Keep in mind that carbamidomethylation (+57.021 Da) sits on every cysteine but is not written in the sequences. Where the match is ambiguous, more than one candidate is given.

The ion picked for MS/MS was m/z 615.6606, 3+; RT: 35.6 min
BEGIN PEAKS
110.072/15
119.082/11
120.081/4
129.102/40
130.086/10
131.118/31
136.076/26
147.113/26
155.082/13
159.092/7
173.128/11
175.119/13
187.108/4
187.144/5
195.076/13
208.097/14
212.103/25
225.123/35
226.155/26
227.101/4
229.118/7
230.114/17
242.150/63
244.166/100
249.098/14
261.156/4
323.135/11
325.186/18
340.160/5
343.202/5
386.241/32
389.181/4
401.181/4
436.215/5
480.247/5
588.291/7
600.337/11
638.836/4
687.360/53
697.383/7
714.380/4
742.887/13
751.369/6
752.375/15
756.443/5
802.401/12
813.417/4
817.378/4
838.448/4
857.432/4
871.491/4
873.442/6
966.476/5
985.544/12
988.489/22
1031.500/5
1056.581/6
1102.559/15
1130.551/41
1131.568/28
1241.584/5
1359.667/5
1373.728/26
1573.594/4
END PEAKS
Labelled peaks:
mz,ion
147.113,y1
244.166,y2
386.241,y4
985.544,y9
1056.581,y10
638.836,y12++
1373.728,y13
687.360,y13++
242.150,b2
343.202,b3
129.102,y1-H2O
130.086,y1-NH3
226.155,y2-H2O
857.432,y16-NH3++
225.123,b2-NH3
325.186,b3-H2O
155.082,int. PG
212.103,int. QT-H2O
230.114,int. QT
389.181,int. PGYA
136.076,Imm-Y
Sequences that fit:
  IQTQPGYANTLRDAAPK at M+1 - 0.90
Elemental formula: C80H130N24O26
Bonds covered: 9 of 16
Protein: Solute carrier family 25 member 3 (SLC25A3, Q00325)
Position in protein: 190-206
Protein's organism: Homo sapiens
Precursor neutral mass: 1843.960 Da (M+1 peak)
Order not shown by the fragments: I1-Q2, G6-Y7, N9-D13

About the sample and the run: In terms of species, the sample is from Homo sapiens. Proteolysis: trypsin. Precursors were fragmented using HCD.